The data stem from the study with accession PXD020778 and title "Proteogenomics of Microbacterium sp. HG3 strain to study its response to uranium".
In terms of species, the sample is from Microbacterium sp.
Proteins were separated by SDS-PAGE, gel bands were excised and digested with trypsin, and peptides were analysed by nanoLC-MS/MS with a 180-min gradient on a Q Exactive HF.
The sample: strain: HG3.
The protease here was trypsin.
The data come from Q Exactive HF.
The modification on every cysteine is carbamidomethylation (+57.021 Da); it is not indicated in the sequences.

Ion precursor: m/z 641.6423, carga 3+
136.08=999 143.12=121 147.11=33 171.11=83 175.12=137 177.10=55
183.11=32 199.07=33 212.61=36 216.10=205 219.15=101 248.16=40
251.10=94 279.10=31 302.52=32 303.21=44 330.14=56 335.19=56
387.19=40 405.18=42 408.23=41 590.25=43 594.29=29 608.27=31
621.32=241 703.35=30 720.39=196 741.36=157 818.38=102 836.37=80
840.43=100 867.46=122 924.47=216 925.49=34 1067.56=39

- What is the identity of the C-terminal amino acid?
  K (lysine).

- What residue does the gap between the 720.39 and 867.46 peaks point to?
  That is a gap of 147.07, so it matches phenylalanine (F) (residue mass 147.07).

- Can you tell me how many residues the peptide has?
  The peptide is 18 residues long.

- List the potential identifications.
  QTGYTGLDYGFVNTASTK
ID confidence: 0.99

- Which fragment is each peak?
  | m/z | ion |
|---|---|
| 136.08 | imm(Y) |
| 143.12 | GL-CO internal |
| 147.11 | y1 |
| 171.11 | GL internal |
| 216.10 | NT internal |
| 248.16 | y2 |
| 251.10 | DY-CO internal |
| 279.10 | DY internal |
| 335.19 | y3 |
| 387.19 | TGLD internal |
| 590.25 | b6-H2O |
| 608.27 | b6 |
| 621.32 | y6 |
| 703.35 | b7-H2O |
| 720.39 | y7 |
| 818.38 | b8-H2O |
| 836.37 | b8 |
| 867.46 | y8 |
| 924.47 | y9 |

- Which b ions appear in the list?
  b6 and b8.

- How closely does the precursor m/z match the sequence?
  By calculation the m/z is 641.6425, which means an error of -0.4 ppm.